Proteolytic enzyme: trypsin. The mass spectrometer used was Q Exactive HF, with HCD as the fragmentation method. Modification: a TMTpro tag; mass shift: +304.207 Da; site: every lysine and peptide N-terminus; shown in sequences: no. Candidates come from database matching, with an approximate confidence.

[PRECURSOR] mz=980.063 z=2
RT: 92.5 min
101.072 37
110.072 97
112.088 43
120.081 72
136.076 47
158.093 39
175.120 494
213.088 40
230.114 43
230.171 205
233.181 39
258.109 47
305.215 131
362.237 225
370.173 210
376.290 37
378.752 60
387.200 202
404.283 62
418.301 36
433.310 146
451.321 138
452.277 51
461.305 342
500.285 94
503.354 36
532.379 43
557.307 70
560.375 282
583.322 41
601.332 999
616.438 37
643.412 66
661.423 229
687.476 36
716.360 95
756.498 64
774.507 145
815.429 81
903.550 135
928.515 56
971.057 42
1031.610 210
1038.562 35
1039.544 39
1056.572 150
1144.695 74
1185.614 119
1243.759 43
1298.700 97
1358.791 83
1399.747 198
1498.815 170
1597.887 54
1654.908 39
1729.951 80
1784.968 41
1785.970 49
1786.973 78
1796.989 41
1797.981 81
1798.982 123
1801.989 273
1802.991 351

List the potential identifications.
GVVTIEQIVDTLPDR, secure, 99%

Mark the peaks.
y5 = 601.332; y1 = 175.120; b2 = 461.305; b3 = 560.375; b4 = 661.423; b1 = 362.237; b7 = 1031.610; y3-NH3 = 370.173; y3 = 387.200; y12 = 1399.747; y13 = 1498.815; y9 = 1056.572; a2 = 433.310; b5 = 774.507; b6 = 903.550; tag ion = 305.215; y10 = 1185.614; y11 = 1298.700; y6 = 716.360; y4 = 500.285; b10 = 1358.791; y7 = 815.429; b8 = 1144.695; b4-H2O = 643.412; b5-H2O = 756.498; y8 = 928.515; y14 = 1597.887; internal-EQ = 258.109; internal-EQ-CO = 230.114; b9 = 1243.759; a3 = 532.379; R-NH3 immonium = 112.088; prec-H2O++ = 971.057; y5-H2O = 583.322; internal-PD = 213.088; y9-NH3 = 1039.544; y1-NH3 = 158.093; Q immonium = 101.072; y9-H2O = 1038.562

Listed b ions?
b1, b2, b3, b4, b5, b6, b7, b8, b9 and b10.